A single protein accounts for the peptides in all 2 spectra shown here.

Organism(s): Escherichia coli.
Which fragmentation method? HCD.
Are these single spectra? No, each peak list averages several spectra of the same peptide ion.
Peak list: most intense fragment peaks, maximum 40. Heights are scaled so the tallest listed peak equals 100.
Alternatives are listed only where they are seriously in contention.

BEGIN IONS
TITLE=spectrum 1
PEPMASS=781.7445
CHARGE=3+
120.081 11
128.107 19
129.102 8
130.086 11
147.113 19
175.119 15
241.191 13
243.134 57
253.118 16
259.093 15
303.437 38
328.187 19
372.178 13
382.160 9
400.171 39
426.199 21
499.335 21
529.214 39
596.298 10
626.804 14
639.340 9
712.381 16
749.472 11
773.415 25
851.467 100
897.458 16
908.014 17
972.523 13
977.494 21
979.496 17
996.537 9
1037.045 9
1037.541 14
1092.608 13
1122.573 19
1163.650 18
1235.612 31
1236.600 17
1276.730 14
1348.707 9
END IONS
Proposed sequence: (ac)-DLEEIPDNVIADLDIHPVKR (99%)
Fragment annotation: 851.47 y15++, 243.13 a2, 529.21 b4, 400.17 b3, 499.34 y4, 426.20 internal-PDNV, 1163.65 y10, 908.01 y16++, 253.12 b2-H2O, 259.09 internal-EE, 175.12 y1, 1276.73 y11, 1037.54 y18++ isotope, 1092.61 y9, 372.18 a3, 972.52 y17++, 749.47 y6, 382.16 b3-H2O, 1037.05 y18++

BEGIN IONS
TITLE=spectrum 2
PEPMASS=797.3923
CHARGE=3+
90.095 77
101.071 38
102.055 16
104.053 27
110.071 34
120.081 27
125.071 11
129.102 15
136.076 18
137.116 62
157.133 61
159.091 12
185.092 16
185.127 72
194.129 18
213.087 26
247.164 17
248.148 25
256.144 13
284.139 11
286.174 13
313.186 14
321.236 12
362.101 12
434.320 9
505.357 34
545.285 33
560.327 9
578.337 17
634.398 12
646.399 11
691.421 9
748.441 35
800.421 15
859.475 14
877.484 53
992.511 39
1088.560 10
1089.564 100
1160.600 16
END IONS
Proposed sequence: AIQKELGEMDDAPDENEALK(+8)R(+10) (99%)
Fragment annotation: 1089.56 y9, 185.13 b2, 157.13 a2, 877.48 y7, 992.51 y8, 101.07 Imm-Q, 748.44 y6, 505.36 y4, 545.29 y9++, 104.05 Imm-M, 213.09 internal-PD, 102.06 Imm-E, 1160.60 y10, 185.09 internal-PD-CO, 313.19 b3, 859.48 y7-H2O, 634.40 y5, 362.10 internal-MDD, 321.24 y2, 434.32 y3

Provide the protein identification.
Lon protease (lon, P0A9M0).

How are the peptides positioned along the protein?
AIQKELGEMDDAPDENEALKR (236-256), DLEEIPDNVIADLDIHPVKR (743-762).

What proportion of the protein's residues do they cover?
They cover 5% of the protein, 41 of its 784 residues.